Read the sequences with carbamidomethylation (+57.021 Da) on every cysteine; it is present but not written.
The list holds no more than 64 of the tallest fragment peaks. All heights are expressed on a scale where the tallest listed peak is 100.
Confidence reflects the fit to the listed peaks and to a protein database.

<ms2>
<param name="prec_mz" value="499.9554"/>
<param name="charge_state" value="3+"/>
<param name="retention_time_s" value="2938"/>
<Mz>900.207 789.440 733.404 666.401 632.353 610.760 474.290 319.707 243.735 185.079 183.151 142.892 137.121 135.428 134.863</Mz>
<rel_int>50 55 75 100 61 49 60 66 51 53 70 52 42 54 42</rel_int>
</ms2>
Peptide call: GLREPLVTSALWR, highly likely
Mods: none
Molecular formula: C68H112N20O18
Theoretical neutral mass: 1496.8463 Da
Error: -1.3 ppm
Matched intensity: 34%
Cleavages seen: 4 of 12
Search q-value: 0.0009
From protein: Rac GTPase-activating protein 1-like (LOC113498709, A0A7E5W1X3)
Precursor neutral mass: 1496.844 Da
Residues the ladder does not order: G1-L6, S9-A10, L11-R13
Peak identities:
mz,ion
666.40,b6
733.40,y6
632.35,y5
474.29,y3

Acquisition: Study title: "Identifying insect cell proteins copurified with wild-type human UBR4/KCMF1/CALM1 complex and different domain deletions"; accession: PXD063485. Sampled organism(s): Trichoplusia ni. Experimental condition: strain: High Five cells; material: purified recombinant human UBR4/KCMF1/CALM1 complex with copurified insect proteins; extract: HisTrap affinity and size-exclusion purification. The protein sample was treated with trypsin for digestion. Instrument = Orbitrap Exploris 480; fragmentation = HCD.